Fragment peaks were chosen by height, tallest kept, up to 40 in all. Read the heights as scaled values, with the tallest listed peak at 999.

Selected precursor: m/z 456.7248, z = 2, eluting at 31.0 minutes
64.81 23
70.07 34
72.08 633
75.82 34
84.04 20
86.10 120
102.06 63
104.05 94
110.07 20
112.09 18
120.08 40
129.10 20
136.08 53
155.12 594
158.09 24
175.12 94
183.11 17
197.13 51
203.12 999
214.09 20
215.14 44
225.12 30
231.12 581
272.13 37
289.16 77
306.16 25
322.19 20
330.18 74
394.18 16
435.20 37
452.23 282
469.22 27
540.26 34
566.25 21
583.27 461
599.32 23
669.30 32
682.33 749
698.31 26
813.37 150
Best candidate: VMVMYGGR
Match confidence: 99%
Modified residues: none | Intensity explained: 77% | Source protein: Oligopeptide/dipeptide ABC transporter, ATPase subunit (Pden_1325, A1B1N6) | Protein positions: 223-230 | Species: Paracoccus denitrificans | Neutral mass: 911.435 Da
Labelled peaks:
64.81 23 ?
70.07 34 ?
72.08 633 immonium V
75.82 34 ?
84.04 20 ?
86.10 120 ?
102.06 63 ?
104.05 94 immonium M
110.07 20 ?
112.09 18 immonium R-NH3
120.08 40 ?
129.10 20 ?
136.08 53 immonium Y
155.12 594 ?
158.09 24 y1-NH3
175.12 94 y1
183.11 17 ?
197.13 51 ?
203.12 999 a2
214.09 20 ?
215.14 44 ?
225.12 30 ?
231.12 581 b2
272.13 37 y3-NH3
289.16 77 y3
306.16 25 ?
322.19 20 ?
330.18 74 b3
394.18 16 internal-VMY
435.20 37 y4-NH3
452.23 282 y4
469.22 27 ?
540.26 34 ?
566.25 21 ?
583.27 461 y5
599.32 23 ?
669.30 32 ?
682.33 749 y6
698.31 26 ?
813.37 150 y7

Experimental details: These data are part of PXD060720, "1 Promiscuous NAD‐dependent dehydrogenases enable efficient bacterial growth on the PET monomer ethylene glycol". In terms of species, the sample is from Paracoccus denitrificans SD1. The sample: material: cells. Digestion enzyme: trypsin. Instrument: Orbitrap Exploris 480 (fragmentation by HCD).